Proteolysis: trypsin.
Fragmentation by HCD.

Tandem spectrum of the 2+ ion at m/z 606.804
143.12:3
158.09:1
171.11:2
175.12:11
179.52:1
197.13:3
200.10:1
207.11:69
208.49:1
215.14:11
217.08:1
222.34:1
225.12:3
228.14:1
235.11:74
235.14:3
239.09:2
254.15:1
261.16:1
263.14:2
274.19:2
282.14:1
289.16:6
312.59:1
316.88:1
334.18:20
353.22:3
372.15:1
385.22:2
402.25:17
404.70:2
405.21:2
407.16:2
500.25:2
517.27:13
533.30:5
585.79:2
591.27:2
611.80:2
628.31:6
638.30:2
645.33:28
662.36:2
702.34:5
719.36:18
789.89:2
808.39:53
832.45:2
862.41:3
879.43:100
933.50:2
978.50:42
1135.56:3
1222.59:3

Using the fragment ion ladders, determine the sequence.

Precursor m/z 606.804, charge 2+, neutral mass 1211.593 Da.

y series, reading in from the C-terminus, initial value water plus a proton (19.018):
y1 175.12: +156.10 = R
y2 274.19: +99.07 = V
y3 402.25: +128.06 = Q
y4 517.27: +115.02 = D
y5 645.33: +128.06 = Q
y6 808.39: +163.06 = Y
y7 879.43: +71.04 = A
y8 978.50: +99.07 = V
MH+ exceeds the last y ion by 234.10, corresponding to a gap (could be A + Y, or F + S, or H + P, in either order)

The b ladder begins at 1.007 (a proton) and is read from the N-terminus:
b2 235.11: +234.10 = a gap (could be A + Y, or F + S, or H + P, in either order)
b3 334.18: +99.07 = V
b4 405.21: +71.03 = A

So far the sequence reads <gap 234.10>VAYQDQVR, with masses in place of the unread parts.

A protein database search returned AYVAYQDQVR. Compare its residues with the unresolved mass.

- AY: calculated 234.100, observed 234.10
The peptide's calculated mass is 1211.593 Da.

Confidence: 0.99
Peak annotations: int. VA-CO = 143.12, y1-NH3 = 158.09, int. VA = 171.11, y1 = 175.12, a2 = 207.11, int. QV = 228.14, b2 = 235.11, int. YV-CO = 235.14, int. YV = 263.14, y2 = 274.19, b3 = 334.18, int. QDQ = 372.15, y3-NH3 = 385.22, y3 = 402.25, y6++ = 404.70, b4 = 405.21, int. YQD = 407.16, y4-NH3 = 500.25, y4 = 517.27, y5-NH3 = 628.31, y5 = 645.33, y6 = 808.39, y7-NH3 = 862.41, y7 = 879.43, y8 = 978.50